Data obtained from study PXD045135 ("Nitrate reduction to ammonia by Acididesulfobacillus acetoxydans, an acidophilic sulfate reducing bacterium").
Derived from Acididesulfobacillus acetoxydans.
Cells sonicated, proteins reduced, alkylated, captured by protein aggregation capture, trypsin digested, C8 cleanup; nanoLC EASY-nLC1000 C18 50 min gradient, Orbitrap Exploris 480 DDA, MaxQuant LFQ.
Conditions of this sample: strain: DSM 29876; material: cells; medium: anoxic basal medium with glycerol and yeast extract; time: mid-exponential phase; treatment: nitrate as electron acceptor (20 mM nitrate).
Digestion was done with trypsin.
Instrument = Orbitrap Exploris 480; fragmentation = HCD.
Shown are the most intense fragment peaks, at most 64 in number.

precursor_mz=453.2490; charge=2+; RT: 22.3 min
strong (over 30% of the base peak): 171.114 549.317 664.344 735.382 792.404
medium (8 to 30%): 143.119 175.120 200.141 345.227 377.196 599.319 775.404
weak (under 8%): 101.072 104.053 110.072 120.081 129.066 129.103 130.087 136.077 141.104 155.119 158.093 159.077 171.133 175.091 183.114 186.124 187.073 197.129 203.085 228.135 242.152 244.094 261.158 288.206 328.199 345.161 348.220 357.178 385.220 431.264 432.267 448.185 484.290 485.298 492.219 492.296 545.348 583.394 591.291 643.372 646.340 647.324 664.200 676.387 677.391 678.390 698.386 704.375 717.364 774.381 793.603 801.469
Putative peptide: LGADGFGIR [0.99]
Elemental formula: C40H64N12O12 | Precursor mass error: +7.5 ppm | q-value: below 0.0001 | Protein: Aspartyl/glutamyl-tRNA(Asn/Gln) amidotransferase subunit B (gatB, A0A8S0WQ50) | Protein positions: 210-218 | Protein's organism: Acididesulfobacillus acetoxydans | Stretches of unproven order: none
Identified fragments:
  175.12 y1
  288.21 y2
  345.23 y3
  492.30 y4
  549.32 y5
  664.34 y6
  735.38 y7
  792.40 y8
  171.11 b2
  242.15 b3
  357.18 b4
  158.09 y1-NH3
  328.20 y3-NH3
  646.34 y6-H2O
  647.32 y6-NH3
  143.12 a2
  101.07 int GA-CO
  129.07 int GA
  159.08 int AD-CO
  187.07 int AD
  244.09 int GAD
  120.08 imm(F)